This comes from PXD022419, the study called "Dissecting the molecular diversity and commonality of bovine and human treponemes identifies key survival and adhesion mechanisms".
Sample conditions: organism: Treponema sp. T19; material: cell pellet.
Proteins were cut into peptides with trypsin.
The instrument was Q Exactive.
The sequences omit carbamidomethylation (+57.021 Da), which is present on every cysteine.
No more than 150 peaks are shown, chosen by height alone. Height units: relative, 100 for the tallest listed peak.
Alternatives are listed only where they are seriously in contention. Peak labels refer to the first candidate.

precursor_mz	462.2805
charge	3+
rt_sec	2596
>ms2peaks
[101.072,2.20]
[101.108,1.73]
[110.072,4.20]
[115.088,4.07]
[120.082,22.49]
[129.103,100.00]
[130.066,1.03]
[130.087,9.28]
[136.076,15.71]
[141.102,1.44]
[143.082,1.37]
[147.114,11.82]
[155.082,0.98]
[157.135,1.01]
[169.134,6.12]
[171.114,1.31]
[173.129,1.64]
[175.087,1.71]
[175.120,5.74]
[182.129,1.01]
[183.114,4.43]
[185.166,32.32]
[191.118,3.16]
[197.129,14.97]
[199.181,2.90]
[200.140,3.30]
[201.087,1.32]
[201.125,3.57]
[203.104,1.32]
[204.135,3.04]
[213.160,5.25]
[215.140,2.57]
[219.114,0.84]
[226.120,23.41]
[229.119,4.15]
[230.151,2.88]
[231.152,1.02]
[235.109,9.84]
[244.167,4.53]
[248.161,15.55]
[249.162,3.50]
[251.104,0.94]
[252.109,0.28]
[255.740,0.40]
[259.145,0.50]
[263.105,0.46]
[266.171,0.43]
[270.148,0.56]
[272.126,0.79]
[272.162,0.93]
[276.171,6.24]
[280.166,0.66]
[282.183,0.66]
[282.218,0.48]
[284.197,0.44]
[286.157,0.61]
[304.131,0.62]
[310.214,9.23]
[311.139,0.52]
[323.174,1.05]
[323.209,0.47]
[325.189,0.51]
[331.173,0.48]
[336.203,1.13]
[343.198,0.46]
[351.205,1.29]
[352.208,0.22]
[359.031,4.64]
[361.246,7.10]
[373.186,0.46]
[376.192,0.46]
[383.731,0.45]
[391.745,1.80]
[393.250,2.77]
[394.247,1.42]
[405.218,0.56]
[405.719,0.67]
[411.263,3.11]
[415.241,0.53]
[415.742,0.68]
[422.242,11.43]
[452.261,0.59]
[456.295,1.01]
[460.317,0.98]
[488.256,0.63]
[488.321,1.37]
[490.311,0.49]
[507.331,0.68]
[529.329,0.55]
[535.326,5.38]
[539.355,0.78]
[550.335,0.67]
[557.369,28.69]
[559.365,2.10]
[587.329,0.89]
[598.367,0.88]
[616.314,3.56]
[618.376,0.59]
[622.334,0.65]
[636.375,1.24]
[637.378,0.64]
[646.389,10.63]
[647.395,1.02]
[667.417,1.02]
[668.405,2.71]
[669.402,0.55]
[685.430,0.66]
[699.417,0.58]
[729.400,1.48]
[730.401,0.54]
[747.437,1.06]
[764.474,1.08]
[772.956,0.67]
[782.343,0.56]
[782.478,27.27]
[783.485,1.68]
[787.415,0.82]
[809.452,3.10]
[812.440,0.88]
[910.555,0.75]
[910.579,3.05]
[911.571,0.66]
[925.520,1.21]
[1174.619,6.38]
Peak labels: 147.114: y1; 248.161: y2; 361.246: y3; 460.317: y4; 557.369: y5; 685.430: y6; 782.478: y7; 391.745: y7^2+; 910.579: y8; 529.329: y9^2+; 213.160: b2; 925.520: b8; 129.103: y1-H2O; 130.087: y1-NH3; 230.151: y2-H2O; 539.355: y5-H2O; 667.417: y6-H2O; 668.405: y6-NH3; 764.474: y7-H2O; 185.166: a2; 310.214: PVI internal; 323.174: PQP internal; 325.189: QPV internal; 376.192: LDF internal; 411.263: PVIT internal; 422.242: PQPV internal; 488.256: DFKP internal; 535.326: PQPVI internal; 636.375: PQPVIT internal; 101.072: imm Q; 101.108: imm K; 120.082: imm F; 231.152: y2-H2O isotope; 249.162: y2 isotope; 637.378: PQPVIT internal isotope; 783.485: y7 isotope
Candidate: VLDFKPQPVITK
Probability correct: 99%
Theoretical neutral mass: 1383.8126 Da
Mass error: +5.1 ppm
Intensity explained: 61%
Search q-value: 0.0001
From protein: Protein QmcA (HMPREF9195_01783, A0AA87TEC0)
Residues: 64-75
Residues the ladder does not order: V1-L2